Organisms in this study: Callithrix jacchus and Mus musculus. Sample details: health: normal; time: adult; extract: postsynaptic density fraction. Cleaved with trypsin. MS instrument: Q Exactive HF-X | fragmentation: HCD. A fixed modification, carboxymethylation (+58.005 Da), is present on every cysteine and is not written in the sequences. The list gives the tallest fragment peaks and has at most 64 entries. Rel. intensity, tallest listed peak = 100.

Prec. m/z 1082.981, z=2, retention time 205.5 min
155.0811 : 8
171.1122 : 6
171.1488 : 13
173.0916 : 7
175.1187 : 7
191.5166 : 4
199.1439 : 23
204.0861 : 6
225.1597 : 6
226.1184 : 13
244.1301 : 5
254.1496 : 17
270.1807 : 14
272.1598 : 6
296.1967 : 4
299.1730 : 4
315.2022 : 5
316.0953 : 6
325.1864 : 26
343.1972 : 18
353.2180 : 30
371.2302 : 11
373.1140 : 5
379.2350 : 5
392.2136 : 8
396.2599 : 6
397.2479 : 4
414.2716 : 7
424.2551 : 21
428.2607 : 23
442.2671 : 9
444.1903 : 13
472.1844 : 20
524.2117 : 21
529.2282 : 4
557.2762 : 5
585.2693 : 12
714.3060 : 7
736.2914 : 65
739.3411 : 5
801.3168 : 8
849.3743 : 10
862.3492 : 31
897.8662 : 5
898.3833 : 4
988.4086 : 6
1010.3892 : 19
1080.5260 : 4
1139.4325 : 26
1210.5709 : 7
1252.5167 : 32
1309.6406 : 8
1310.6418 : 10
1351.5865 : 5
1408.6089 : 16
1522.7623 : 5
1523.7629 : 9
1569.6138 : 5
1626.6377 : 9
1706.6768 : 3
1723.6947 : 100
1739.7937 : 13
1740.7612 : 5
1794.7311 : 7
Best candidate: VVATAPGCGVIECIPDCTSR (99%)
Molecular formula: C88H145N23O34S3
Intensity explained: 75%
Interpreted peaks:
- 155.0811: internal-PG
- 171.1122: internal-VA
- 171.1488: a2
- 173.0916: internal-AT
- 175.1187: y1
- 199.1439: b2
- 226.1184: internal-APG
- 244.1301: internal-ATA
- 254.1496: internal-VAT-H2O
- 270.1807: b3
- 272.1598: internal-VAT
- 316.0953: internal-PGC
- 343.1972: internal-VATA
- 353.2180: b4-H2O
- 371.2302: b4
- 373.1140: internal-PGCG
- 414.2716: a5
- 424.2551: b5-H2O
- 442.2671: b5
- 472.1844: internal-PGCGV
- 524.2117: y4
- 585.2693: internal-PGCGVI
- 736.2914: y6
- 739.3411: b8-H2O
- 849.3743: y7
- 862.3492: y15++
- 897.8662: y16++
- 1010.3892: y8
- 1139.4325: y9
- 1252.5167: y10
- 1351.5865: y11
- 1408.6089: y12
- 1569.6138: y13
- 1626.6377: y14
- 1706.6768: y15-NH3
- 1723.6947: y15
- 1794.7311: y16